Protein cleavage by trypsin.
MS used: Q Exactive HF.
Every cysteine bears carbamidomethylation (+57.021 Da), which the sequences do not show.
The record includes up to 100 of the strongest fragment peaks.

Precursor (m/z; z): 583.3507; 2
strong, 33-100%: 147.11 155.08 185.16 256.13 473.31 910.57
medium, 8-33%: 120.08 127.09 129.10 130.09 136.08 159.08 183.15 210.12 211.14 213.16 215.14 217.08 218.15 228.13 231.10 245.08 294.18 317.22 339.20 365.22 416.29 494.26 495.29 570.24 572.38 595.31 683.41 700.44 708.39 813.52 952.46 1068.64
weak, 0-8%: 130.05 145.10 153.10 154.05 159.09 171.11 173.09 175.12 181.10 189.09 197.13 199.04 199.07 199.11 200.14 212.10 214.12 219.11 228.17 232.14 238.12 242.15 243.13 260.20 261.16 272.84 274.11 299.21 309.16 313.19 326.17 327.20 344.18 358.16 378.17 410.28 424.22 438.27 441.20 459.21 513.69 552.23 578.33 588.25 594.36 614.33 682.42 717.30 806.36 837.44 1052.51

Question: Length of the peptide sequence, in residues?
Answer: It contains 12 residues.

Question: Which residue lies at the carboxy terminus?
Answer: Lysine (K)

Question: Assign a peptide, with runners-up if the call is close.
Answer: PGTPLQVGVGLK
ID confidence: almost certain

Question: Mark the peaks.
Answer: 127.09 = a2+ | 129.10 = y1-H2O+ | 130.09 = y1-NH3+ | 147.11 = y1+ | 155.08 = b2+ | 214.12 = internal GVG | 228.13 = a3+ | 238.12 = b3-H2O+ | 256.13 = b3+ | 260.20 = y2+ | 299.21 = y3-H2O+ | 313.19 = internal VGVG | 317.22 = y3+ | 327.20 = internal GVGL | 339.20 = internal PLQ | 416.29 = y4+ | 438.27 = internal PLQV | 473.31 = y5+ | 495.29 = internal PLQVG | 572.38 = y6+ | 683.41 = y7-NH3+ | 700.44 = y7+ | 813.52 = y8+ | 910.57 = y9+ | 1068.64 = y11+